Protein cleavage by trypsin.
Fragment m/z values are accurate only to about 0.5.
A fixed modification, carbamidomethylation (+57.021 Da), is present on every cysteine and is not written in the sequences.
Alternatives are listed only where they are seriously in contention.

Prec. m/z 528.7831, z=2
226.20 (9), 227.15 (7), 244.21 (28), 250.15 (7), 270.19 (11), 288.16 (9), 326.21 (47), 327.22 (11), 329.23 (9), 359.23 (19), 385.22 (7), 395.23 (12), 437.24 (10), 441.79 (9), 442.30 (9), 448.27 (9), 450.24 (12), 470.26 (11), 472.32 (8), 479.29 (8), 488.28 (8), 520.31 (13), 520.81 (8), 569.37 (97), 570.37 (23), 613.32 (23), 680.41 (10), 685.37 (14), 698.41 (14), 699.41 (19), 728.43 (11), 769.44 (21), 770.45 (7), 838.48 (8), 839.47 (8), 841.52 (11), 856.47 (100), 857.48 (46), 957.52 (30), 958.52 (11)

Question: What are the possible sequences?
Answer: {"VTSAEPLDPK": 0.99}

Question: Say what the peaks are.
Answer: 226.20 y2-H2O, 244.21 y2, 270.19 b3-H2O, 288.16 b3, 359.23 y3 or b4, 385.22 y7^2, 470.26 b5-H2O, 472.32 y4, 479.29 y9^2, 488.28 b5, 569.37 y5, 570.37 y5 13C, 680.41 b7-H2O or y6-H2O, 698.41 y6 or b7, 769.44 y7, 770.45 y7 13C, 838.48 y8-H2O, 839.47 y8-NH3, 856.47 y8, 857.48 y8 13C, 957.52 y9, 958.52 y9 13C

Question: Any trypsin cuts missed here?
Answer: None.